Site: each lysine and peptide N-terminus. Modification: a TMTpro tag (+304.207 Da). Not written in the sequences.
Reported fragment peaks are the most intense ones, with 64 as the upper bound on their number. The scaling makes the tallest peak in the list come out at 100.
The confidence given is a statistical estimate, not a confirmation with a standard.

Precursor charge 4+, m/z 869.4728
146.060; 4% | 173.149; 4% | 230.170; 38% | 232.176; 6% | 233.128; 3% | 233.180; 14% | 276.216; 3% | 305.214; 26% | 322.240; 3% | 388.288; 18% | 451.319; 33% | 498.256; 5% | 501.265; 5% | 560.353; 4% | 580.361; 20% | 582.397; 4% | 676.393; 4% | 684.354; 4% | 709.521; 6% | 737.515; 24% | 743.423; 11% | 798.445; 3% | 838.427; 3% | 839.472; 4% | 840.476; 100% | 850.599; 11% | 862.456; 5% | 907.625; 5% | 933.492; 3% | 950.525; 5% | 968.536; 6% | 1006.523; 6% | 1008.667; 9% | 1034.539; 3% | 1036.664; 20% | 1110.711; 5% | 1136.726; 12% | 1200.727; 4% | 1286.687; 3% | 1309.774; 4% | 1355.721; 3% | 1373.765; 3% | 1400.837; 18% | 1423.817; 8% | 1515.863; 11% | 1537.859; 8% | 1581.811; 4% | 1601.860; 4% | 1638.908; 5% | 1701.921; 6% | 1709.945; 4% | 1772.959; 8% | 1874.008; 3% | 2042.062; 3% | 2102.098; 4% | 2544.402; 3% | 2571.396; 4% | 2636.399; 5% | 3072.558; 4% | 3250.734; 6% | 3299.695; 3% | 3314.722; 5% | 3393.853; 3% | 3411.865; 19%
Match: KLGEM[Oxidation]W[Trp->Kynurenin]NNTAADDKQPYEK
Certainty: high, 90%
Modified residues: oxidation on M5 and oxidation to kynurenine on W6; Molecular formula: C128[13C]28H248N30[15N]8O47S; Calculated monoisotopic mass: 3473.8607 Da; Error: +0.4 ppm; Cleavages seen: 15 of 18; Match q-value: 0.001; Protein: High mobility group protein B1 (Hmgb1, P63158); Residues the ladder does not order: M5-W6, A11-D12
Marked peaks:
305.21,tag ion
451.32,y1
580.36,y2
676.39,internal-DKQ
709.52,a1
737.52,b1
743.42,y3
840.48,y4
850.60,b2
907.63,b3
950.53,y5-H2O
968.54,y5
1008.67,a4
1036.66,b4
1309.77,b6-CH4SO
1373.77,b6
1400.84,y6
1423.82,b7-CH4SO
1515.86,y7
1537.86,b8-CH4SO
1601.86,b8
1638.91,b9-CH4SO
1701.92,y9
1709.95,b10-CH4SO
1772.96,y10
1874.01,y11
2102.10,y13
2571.40,b15-CH4SO

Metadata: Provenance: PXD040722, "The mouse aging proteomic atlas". Derived from Mus musculus. The sample: strain: C57BL/6J; genotype: wild type; mixed in run: ages 6, 15, 24 and 30 months. The protease used was trypsin. Acquisition instrument: Orbitrap Fusion Lumos.